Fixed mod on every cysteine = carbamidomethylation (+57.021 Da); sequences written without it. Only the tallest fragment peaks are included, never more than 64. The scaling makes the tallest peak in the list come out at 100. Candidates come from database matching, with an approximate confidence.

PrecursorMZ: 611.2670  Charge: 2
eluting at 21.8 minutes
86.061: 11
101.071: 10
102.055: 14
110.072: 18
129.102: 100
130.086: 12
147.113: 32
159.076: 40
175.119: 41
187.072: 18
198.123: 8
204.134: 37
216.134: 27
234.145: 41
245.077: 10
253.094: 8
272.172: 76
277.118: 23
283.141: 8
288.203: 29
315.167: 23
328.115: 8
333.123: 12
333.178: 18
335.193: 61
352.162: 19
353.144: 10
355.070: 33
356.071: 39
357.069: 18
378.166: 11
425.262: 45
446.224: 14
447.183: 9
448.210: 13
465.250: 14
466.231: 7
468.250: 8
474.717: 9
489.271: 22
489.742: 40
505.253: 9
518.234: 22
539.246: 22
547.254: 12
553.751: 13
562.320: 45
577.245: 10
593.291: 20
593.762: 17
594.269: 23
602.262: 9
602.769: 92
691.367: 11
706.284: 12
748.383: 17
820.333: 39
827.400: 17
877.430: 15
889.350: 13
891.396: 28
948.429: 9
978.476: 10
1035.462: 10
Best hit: DASKNEEDEGK (0.99)
Chemical formula: C47H76N14O24 | Share of listed intensity explained: 30% | Bonds covered: 9 of 10 | Protein's organism: Homo sapiens | Neutral mass: 1220.519 Da | Peptide ends: one end was not made by the enzyme | Residues the ladder does not order: E7-D8
Matched peaks:
102.055: imm. E
129.102: y1-18
130.086: y1-17
147.113: y1
159.076: a2
187.072: b2
204.134: y2
315.167: y3-18
333.178: y3
474.717: y8^2+
518.234: y9^2+
553.751: y10^2+
577.245: y5
602.262: precursor-18^2+
706.284: y6
820.333: y7
889.350: b8
948.429: y8
1035.462: y9

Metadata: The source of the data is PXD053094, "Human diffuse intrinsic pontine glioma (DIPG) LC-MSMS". Source organism: Homo sapiens. Sample conditions: material: anti-Flag immunoprecipitate from whole-cell lysate; extract: Flag affinity pull-down, SDS-PAGE gel bands. Proteolytic enzyme: trypsin. Fragmentation was carried out by HCD, with Q Exactive HF as the instrument.